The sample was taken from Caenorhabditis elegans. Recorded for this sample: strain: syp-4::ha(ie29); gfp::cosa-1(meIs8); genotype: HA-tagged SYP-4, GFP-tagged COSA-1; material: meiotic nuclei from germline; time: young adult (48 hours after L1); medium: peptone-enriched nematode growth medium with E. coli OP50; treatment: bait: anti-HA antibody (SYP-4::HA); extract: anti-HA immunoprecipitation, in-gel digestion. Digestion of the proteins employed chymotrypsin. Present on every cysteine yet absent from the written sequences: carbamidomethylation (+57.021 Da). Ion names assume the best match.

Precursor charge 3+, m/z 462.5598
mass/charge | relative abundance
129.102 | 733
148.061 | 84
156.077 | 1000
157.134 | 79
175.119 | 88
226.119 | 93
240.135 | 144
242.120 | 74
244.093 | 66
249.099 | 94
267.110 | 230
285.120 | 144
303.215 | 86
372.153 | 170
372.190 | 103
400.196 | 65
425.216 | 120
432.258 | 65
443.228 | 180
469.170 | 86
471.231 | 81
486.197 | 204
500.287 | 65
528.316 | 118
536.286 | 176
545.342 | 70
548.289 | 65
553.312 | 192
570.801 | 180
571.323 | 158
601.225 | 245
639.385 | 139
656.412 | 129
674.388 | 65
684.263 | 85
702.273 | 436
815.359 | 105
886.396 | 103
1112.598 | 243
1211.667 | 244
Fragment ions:
156.08 → y1 +H
285.12 → y2 +E
372.15 → y3 +S
486.20 → y4 +N
601.23 → y5 +D
702.27 → y6 +T
815.36 → y7 +I
886.40 → y8 +A
372.19 → b3 +KNE
500.29 → b4 +K
571.32 → b5 +A
267.11 → y2-H2O
469.17 → y4-NH3
684.26 → y6-H2O
226.12 → b2-NH3
553.31 → b5-H2O
244.09 → internal NE
443.23 → internal NEKA
Proposed peptide: KNEKAITDNSEH 99%
Mods: none
Calculated monoisotopic mass: 1384.6583 Da
Error: -0.5 ppm
Bonds covered: 9 of 11
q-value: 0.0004
From protein: Small ribosomal subunit protein uS10 (rps-20, Q8WQA8)
Protein positions: 6-17
Taxon: Caenorhabditis elegans
Precursor neutral mass: 1384.658 Da
Termini: one end was not made by the enzyme
Order not fixed by the main ion series: K1-E3